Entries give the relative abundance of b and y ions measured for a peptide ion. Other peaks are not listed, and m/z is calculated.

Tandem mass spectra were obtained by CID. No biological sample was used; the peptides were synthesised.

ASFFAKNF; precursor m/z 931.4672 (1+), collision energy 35
280.129 | 1 "y2"
306.145 | 3 "b3"
408.224 | 22 "y3"
453.213 | 13 "b4"
479.261 | 18 "y4"
524.250 | 51 "b5"
626.330 | 11 "y5"
652.345 | 31 "b6"
766.388 | 100 "b7"
773.398 | 17 "y6"
860.430 | 7 "y7"

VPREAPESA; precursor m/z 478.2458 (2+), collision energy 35
177.087 | 22 "y2"
306.130 | 1 "y3"
325.685 | 4 "b6(2+)"
353.230 | 3 "b3"
390.206 | 22 "b7(2+)"
403.182 | 39 "y4"
428.712 | 20 "y8(2+)"
433.722 | 100 "b8(2+)"
482.272 | 2 "b4"
553.309 | 71 "b5"
650.362 | 4 "b6"
759.363 | 3 "y7"
779.405 | 83 "b7"
856.416 | 5 "y8"
866.437 | 4 "b8"

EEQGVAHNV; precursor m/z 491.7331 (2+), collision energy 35
232.129 | 2 "y2"
259.092 | 3 "b2"
362.690 | 15 "y7(2+)"
369.188 | 35 "y3"
387.151 | 2 "b3"
427.212 | 6 "y8(2+)"
433.194 | 5 "b8(2+)"
440.225 | 100 "y4"
539.294 | 8 "y5"
543.241 | 5 "b5"
596.315 | 34 "y6"
724.374 | 7 "y7"